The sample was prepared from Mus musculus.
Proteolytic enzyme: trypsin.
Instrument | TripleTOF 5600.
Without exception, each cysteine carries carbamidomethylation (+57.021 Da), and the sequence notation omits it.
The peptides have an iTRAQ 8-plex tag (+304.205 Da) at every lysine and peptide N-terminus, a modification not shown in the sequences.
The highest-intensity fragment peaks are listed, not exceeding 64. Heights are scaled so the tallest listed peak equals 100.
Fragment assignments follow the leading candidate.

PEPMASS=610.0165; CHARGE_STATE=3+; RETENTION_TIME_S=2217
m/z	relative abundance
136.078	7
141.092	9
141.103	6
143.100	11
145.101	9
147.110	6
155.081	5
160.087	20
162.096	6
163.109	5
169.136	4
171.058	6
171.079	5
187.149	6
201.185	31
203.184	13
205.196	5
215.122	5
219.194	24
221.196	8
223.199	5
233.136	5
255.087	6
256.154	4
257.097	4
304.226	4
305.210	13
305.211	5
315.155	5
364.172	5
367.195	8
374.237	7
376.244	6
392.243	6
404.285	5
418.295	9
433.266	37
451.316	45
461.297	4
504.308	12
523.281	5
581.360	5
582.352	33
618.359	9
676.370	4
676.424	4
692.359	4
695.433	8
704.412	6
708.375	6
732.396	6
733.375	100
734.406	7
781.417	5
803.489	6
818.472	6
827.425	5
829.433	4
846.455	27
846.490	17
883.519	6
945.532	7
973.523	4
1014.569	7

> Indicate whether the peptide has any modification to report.
No, none to report.

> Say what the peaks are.
* 451.316 = y(1) +K
* 582.352 = y(2) +M
* 695.433 = y(3) +L
* 883.519 = y(5) +ST
* 433.266 = b(1) +Q
* 504.308 = b(2) +A
* 618.359 = b(3) +N
* 733.375 = b(4) +D
* 846.455 = b(5) +L
* 945.532 = b(6) +V
* 829.433 = b(5)-NH3
* 1014.569 = b(7)-H2O
* 305.211 = tag ion

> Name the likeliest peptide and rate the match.
QANDLVSTLMK
How sure: very strong, 99%

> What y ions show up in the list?
y1, y2, y3 and y5.